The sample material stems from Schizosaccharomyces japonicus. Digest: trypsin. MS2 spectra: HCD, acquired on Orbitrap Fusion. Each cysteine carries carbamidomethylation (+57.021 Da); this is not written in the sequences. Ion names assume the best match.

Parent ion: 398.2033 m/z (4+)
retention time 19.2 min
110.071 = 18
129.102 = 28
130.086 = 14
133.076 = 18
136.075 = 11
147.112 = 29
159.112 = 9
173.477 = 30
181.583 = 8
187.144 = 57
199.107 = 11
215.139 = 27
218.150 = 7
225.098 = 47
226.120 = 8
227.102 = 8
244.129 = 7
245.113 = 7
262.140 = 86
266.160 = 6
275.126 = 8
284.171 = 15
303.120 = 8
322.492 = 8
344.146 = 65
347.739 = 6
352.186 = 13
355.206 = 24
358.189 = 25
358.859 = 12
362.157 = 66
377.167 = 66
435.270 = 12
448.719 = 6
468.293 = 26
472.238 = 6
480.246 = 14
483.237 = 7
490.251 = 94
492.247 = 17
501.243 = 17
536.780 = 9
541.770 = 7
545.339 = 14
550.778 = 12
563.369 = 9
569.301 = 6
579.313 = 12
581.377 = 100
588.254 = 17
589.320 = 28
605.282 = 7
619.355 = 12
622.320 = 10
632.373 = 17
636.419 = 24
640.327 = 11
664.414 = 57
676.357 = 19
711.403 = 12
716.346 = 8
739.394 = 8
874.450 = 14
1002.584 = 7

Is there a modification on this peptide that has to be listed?
No reportable modification.

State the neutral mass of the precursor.
That works out to 1588.784 Da: (m/z − 1.00728) × 4.

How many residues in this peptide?
It contains 14 residues.

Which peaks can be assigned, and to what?
mz,ion
147.112,y1
262.140,y2
377.167,y3
490.251,y4
589.320,y5
676.357,y6
874.450,y8
225.098,b2
362.157,b3
181.583,b3(2+)
588.254,b5
716.346,b6
501.243,b9(2+)
550.778,b10(2+)
129.102,y1-H2O
130.086,y1-NH3
244.129,y2-H2O
245.113,y2-NH3
472.238,y4-H2O
344.146,b3-H2O
448.719,b8-H2O(2+)
541.770,b10-H2O(2+)
199.107,PT internal
227.102,PE internal
275.126,HH internal
640.327,PEKPTS internal
110.071,H immonium

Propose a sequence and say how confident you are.
SHHPEKPTSVLDDK (0.99)

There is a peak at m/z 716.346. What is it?
Identity of m/z 716.346: b6 - the first 6 residues (SHHPEK), charge 1+.

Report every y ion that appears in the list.
y1, y2, y3, y4, y5, y6 and y8.

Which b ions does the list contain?
b2, b3, b5, b6, b9 and b10.